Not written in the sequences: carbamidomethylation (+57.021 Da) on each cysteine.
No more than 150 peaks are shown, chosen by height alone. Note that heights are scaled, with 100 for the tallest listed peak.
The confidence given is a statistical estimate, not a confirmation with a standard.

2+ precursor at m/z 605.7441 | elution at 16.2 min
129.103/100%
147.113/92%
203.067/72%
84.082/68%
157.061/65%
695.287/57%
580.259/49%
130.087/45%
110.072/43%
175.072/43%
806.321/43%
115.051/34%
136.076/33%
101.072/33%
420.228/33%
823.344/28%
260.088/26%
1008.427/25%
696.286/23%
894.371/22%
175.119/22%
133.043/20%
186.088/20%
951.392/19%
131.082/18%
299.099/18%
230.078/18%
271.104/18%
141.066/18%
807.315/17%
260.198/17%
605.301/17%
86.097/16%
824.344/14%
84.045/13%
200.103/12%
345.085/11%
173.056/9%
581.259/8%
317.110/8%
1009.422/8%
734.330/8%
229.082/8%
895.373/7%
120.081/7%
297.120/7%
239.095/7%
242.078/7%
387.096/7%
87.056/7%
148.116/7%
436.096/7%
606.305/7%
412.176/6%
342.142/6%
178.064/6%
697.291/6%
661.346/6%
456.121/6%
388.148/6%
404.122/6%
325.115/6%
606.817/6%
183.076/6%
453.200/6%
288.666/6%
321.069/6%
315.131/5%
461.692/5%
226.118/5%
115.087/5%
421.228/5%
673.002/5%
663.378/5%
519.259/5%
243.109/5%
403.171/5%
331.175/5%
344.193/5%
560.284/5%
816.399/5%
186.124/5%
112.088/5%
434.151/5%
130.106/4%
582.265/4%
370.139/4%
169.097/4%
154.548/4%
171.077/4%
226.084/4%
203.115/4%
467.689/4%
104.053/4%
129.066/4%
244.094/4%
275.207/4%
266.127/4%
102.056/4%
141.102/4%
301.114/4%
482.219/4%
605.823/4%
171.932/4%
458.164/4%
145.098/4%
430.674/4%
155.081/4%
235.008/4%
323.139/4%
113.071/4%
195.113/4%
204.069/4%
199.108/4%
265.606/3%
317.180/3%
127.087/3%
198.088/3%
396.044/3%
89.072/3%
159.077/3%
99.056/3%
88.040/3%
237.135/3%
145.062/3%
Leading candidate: SDGGAQDCCLK 99%
Modifications: only the fixed ones
Chemical formula: C45H75N15O20S2
Precursor mass error: -1.5 ppm
Protein: C-C motif chemokine 21 (CCL21, O00585)
Residues: 24-34
Organism: Homo sapiens
Fragment ions: 147.113: y1+, 260.198: y2+, 420.228: y3+, 580.259: y4+, 695.287: y5+, 823.344: y6+, 412.176: y6++, 1008.427: y9+, 203.067: b2+, 260.088: b3+, 317.110: b4+, 388.148: b5+, 129.103: y1-H2O+, 130.087: y1-NH3+, 806.321: y6-NH3+, 403.171: y6-H2O++, 467.689: y8-NH3++, 242.078: b3-H2O+, 299.099: b4-H2O+, 370.139: b5-H2O+, 175.072: a2+, 87.056: GG-CO internal, 115.051: GG internal, 129.066: GA internal, 145.062: DG-CO internal, 173.056: DG internal, 186.088: GGA internal, 200.103: AQ internal, 230.078: DGG internal, 244.094: QD internal, 301.114: DGGA internal, 315.131: AQD internal, 321.069: CC internal, 404.122: QDC internal, 434.151: CCL internal, 436.096: DCC internal, 84.045: immonium Q-NH3, 84.082: immonium K-NH3, 86.097: immonium L/I, 88.040: immonium D, 101.072: immonium Q, 133.043: immonium C(cam), 130.106: y1-H2O+ iso1, 148.116: y1+ iso1, 204.069: b2+ iso1, 421.228: y3+ iso1, 581.259: y4+ iso1, 582.265: y4+ iso2, 696.286: y5+ iso1, 697.291: y5+ iso2, 824.344: y6+ iso1, 1009.422: y9+ iso1

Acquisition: Sample organism: Homo sapiens. Precursor fragmentation: HCD.